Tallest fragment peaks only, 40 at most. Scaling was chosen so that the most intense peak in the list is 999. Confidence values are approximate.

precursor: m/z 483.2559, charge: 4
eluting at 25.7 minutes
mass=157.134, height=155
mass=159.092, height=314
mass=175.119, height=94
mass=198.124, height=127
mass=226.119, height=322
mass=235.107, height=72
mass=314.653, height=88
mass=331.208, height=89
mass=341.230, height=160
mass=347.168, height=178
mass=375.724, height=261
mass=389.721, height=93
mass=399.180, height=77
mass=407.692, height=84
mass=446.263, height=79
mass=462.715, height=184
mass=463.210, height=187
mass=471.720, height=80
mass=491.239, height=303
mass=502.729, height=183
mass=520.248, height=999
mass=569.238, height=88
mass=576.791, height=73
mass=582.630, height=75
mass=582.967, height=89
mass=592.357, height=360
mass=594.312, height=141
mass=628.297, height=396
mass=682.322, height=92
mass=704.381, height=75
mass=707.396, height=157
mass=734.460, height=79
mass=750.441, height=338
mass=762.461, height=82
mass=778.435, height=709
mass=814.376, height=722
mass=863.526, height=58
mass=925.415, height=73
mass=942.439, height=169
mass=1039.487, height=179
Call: ALRPPGWLPQWHC(cam)GVR
Certainty: 0.99
Alternatives: none
Mods: carbamidomethylation on C13
Precursor error: +0.0 ppm
Share of listed intensity explained: 82%
Observed mass: 1928.994 Da
Order not shown by the fragments: A1-L2, P4-G6, G14-V15
Fragment ions:
m/z 157.134: a2
m/z 159.092: immonium W
m/z 175.119: y1
m/z 198.124: PQ-CO internal
m/z 226.119: PQ internal
m/z 314.653: y5++
m/z 331.208: y3
m/z 341.230: b3
m/z 347.168: y8+++
m/z 389.721: b7++
m/z 399.180: y6-NH3++
m/z 407.692: y6++
m/z 446.263: b8++
m/z 463.210: y7-NH3++
m/z 471.720: y7++
m/z 491.239: y4
m/z 520.248: y8++
m/z 576.791: y9++
m/z 582.630: y14+++
m/z 582.967: y14+++ M+1
m/z 592.357: b6
m/z 628.297: y5
m/z 750.441: a7
m/z 778.435: b7
m/z 814.376: y6
m/z 925.415: y7-NH3
m/z 942.439: y7
m/z 1039.487: y8

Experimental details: Sample from Homo sapiens. The sample: run type: fraction series; strain: Hep3B; material: cells; health: hepatocellular carcinoma; method: Q Exactive, data-dependent LC-MS/MS; fraction: fraction 23. Precursors were fragmented using HCD.